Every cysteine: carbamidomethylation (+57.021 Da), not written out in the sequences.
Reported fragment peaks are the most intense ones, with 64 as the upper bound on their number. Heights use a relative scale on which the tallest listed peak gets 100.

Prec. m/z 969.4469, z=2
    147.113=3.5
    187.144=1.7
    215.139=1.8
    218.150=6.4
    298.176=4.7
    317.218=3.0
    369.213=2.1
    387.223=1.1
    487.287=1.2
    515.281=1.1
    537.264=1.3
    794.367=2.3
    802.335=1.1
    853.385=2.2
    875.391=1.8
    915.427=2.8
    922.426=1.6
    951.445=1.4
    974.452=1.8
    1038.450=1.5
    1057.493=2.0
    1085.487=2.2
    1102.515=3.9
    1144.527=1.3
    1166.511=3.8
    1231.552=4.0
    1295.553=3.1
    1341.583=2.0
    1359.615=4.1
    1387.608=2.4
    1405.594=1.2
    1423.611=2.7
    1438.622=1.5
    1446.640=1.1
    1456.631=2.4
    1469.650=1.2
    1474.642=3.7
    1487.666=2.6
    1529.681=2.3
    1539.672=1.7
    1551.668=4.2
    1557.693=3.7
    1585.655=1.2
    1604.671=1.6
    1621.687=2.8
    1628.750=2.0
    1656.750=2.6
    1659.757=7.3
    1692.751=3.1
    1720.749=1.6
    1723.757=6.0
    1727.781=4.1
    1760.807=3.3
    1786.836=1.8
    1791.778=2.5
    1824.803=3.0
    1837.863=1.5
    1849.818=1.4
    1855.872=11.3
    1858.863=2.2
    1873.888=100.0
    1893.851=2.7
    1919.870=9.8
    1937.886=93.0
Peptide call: LTTAQQEGAYGSGTSM[+15.9949]VAK plus a sodium ion in place of a proton (+21.982 Da), site not determined
Certainty: high
Alternatives: none
Protein match: PDGLE domain-containing protein (NCAV_0486, A0A2K5APZ8)
Position in protein: 75-93
Precursor neutral mass: 1936.879 Da
Peak assignments:
mz,ion
147.11,y1
187.14,a2
215.14,b2
218.15,y2
298.18,b3-H2O
317.22,y3
369.21,b4-H2O
387.22,b4
487.29,a5
515.28,b5
794.37,b7
922.43,b9
1057.49,a10
1085.49,b10
1144.53,y12
1231.55,y13-CH4SO
1295.55,y13
1359.62,a14
1387.61,b14
1405.59,y14-H2O
1423.61,y14
1446.64,a15
1456.63,b15-H2O
1474.64,b15
1487.67,y15-CH4SO
1551.67,y15
1621.69,b16
1656.75,b17-CH4SO
1659.76,y17-CH4SO
1692.75,a17
1720.75,b17
1723.76,y17
1727.78,b18-CH4SO
1760.81,y18-CH4SO
1791.78,b18
1824.80,y18
1937.89,prec

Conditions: Organism of origin: Candidatus Nitrosocaldus cavascurensis. The study investigates the subunit composition of the archaeal ammonia monooxygenase (AMO) complex using blue-native PAGE complexome profiling of membrane protein complexes. This dataset covers the thermophilic ammonia-oxidizing archaeon Nitrosocaldus cavascurensis, grown as a bioreactor batch culture; selected gel bands from one membrane preparation were analysed by mass spectrometry. Sample conditions: material: cell membrane fraction; medium: freshwater medium with 1 mM ammonium chloride and 1 mM pyruvate; setting: bioreactor batch culture at 68 °C, pH 7.0; extract: n-dodecyl-beta-D-maltoside solubilized membrane proteins, blue-native PAGE gel bands. The peptides result from digestion with trypsin. For these measurements the instrument was Q Exactive HF. Fragment m/z values are singly charged equivalents where a charge could be assigned, and as recorded otherwise.